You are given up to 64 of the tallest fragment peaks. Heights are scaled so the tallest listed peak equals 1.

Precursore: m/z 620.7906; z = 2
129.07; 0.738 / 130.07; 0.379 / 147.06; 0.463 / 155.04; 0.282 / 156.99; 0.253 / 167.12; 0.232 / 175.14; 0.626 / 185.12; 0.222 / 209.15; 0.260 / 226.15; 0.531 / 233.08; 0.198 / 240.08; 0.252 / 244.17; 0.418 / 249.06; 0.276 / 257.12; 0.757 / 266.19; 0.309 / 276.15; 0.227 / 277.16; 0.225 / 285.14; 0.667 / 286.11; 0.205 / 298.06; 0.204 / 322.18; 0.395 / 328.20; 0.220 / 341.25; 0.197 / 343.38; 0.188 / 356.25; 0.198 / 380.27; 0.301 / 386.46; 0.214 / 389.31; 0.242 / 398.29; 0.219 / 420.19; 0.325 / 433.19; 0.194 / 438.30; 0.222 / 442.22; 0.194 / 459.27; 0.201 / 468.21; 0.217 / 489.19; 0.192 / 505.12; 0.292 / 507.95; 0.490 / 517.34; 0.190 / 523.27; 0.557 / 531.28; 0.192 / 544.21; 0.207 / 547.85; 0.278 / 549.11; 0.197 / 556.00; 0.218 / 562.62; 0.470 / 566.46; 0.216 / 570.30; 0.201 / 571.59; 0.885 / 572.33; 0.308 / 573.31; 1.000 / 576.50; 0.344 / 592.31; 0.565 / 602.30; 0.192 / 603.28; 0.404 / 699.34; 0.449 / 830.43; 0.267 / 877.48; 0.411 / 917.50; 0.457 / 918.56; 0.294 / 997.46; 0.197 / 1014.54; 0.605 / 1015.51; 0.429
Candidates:
1) KPSMGS[+79.9663]PSLTR 95%
Chemical formula: C48H86N15O19PS | Precursor mass error: -1.3 ppm | Bonds covered: 5 of 10 | Organism: Mus musculus | Measured neutral mass: 1239.567 Da | Order taken from the database: K1-P2, S3-S6, P7-S8
Fragment annotation: 175.14 = y1 | 276.15 = y2 | 389.31 = y3 | 573.31 = y5 | 226.15 = b2 | 699.34 = y7-H3PO4 | 830.43 = y8-H3PO4 | 917.50 = y9-H3PO4 | 997.46 = y9-H2O | 1014.54 = y10-H3PO4 | 209.15 = b2-NH3 | 570.30 = b6-H3PO4 | 285.14 = a3 | 459.27 = y4-NH3 or y9-H3PO4(2+) | 571.59 = precursor-H3PO4(2+) | 918.56 = y9-H3PO4+i

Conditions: organism=Mus musculus. MS used: Orbitrap Fusion Lumos. Expect fragment mass errors of up to 0.5 m/z.